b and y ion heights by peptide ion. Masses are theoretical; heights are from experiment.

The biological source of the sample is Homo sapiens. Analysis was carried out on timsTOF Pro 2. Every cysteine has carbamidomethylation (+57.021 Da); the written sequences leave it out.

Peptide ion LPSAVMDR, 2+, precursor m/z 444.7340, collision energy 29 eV
290.15; 11% = y2
369.21; 21% = b4
421.19; 48% = y3
520.25; 73% = y4
591.29; 39% = y5
678.32; 100% = y6
775.38; 51% = y7

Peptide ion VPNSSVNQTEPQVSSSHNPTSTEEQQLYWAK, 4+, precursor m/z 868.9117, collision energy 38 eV
485.24; 68% = b5
533.27; 23% = y8^2+
567.29; 100% = y4
680.38; 50% = y5
698.35; 63% = b7
808.44; 92% = y6
826.41; 64% = b8
936.49; 58% = y7
1046.98; 89% = y18^2+
1056.50; 69% = b10
1065.54; 90% = y8
1209.07; 82% = y21^2+

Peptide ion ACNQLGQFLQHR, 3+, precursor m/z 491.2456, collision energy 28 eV
232.08; 63% = b2
277.16; 44% = y4^2+
414.73; 53% = y6^2+
440.24; 23% = y3
443.24; 91% = y7^2+
474.18; 29% = b4
499.78; 53% = y8^2+
553.32; 47% = y4
563.81; 43% = y9^2+
587.26; 22% = b5
620.83; 100% = y10^2+
700.39; 64% = y5
700.85; 25% = y11^2+
828.45; 3% = y6
885.47; 47% = y7
919.41; 31% = b8
998.55; 25% = y8

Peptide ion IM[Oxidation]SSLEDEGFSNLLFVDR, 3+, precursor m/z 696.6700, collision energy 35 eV
389.21; 97% = y3
536.28; 100% = y4
548.27; 88% = b5
649.37; 82% = y5
677.32; 84% = b6
762.45; 87% = y6
792.34; 68% = b7
876.49; 59% = y7
963.53; 57% = y8
978.41; 75% = b9
1167.62; 31% = y10
1212.51; 50% = b11

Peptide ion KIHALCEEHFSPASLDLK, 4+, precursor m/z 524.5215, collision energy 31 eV
362.20; 97% = b6^2+
372.22; 55% = y7^2+
375.22; 34% = y3
379.25; 48% = b3
488.31; 26% = y4
559.77; 3% = b9^2+
563.37; 23% = b5
575.34; 78% = y5
622.32; 44% = y11^2+
633.31; 49% = b10^2+
646.38; 43% = y6
676.82; 100% = b11^2+
723.40; 18% = b6
725.35; 46% = b12^2+
743.43; 48% = y7
830.46; 40% = y8
977.53; 33% = y9

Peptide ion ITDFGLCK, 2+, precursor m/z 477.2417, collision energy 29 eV
307.14; 74% = y2
420.23; 39% = y3
477.23; 19% = b4
477.25; 71% = y4
624.32; 63% = y5
739.34; 100% = y6
840.39; 90% = y7